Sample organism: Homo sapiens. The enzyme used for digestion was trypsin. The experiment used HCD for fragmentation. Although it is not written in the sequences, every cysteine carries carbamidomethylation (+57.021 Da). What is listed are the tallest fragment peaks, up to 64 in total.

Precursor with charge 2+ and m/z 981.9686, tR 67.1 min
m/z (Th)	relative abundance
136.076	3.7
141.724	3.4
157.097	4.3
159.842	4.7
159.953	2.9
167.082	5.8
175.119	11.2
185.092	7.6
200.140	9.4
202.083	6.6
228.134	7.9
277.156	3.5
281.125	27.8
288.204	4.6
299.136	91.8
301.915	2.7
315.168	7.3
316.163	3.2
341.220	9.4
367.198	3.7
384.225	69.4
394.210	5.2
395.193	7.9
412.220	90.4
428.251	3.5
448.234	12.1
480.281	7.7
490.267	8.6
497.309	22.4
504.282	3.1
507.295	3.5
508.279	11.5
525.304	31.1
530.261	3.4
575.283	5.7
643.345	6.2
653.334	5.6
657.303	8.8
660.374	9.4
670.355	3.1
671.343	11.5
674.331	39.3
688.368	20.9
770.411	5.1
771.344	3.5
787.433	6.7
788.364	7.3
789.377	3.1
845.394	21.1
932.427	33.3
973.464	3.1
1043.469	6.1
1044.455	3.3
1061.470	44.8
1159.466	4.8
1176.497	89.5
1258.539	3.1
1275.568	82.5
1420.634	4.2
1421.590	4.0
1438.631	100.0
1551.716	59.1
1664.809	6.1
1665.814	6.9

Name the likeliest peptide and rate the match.
PSNILYVDESGNPECLR, confident, 99%

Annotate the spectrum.
136.076 = Y immonium, 157.097 = a2, 167.082 = b2-H2O, 175.119 = y1, 185.092 = b2, 200.140 = int(NI-CO), 202.083 = int(SN), 228.134 = int(NI), 277.156 = int(LY), 281.125 = b3-H2O, 288.204 = y2, 299.136 = b3, 315.168 = int(SNI), 341.220 = int(NIL), 384.225 = a4, 394.210 = b4-H2O, 395.193 = b4-NH3, 412.220 = b4, 428.251 = int(SNIL), 448.234 = y3, 497.309 = a5, 504.282 = int(NILY), 507.295 = b5-H2O, 508.279 = b5-NH3, 525.304 = b5, 657.303 = y5-NH3, 660.374 = a6, 670.355 = b6-H2O, 671.343 = b6-NH3, 674.331 = y5, 688.368 = b6, 770.411 = b7-NH3, 771.344 = y6-NH3, 787.433 = b7, 845.394 = y7, 932.427 = y8, 1043.469 = y9-H2O, 1061.470 = y9, 1159.466 = y10-NH3, 1176.497 = y10, 1258.539 = y11-NH3, 1275.568 = y11, 1438.631 = y12, 1551.716 = y13, 1664.809 = y14, 1665.814 = y14 isotope

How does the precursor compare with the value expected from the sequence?
The m/z calculates to 981.9649, so the error is +3.7 ppm.

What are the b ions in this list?
b2, b3, b4, b5, b6 and b7.

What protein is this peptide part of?
Ribosomal protein S6 kinase alpha-1 (RPS6KA1, Q15418), residues 538 to 554.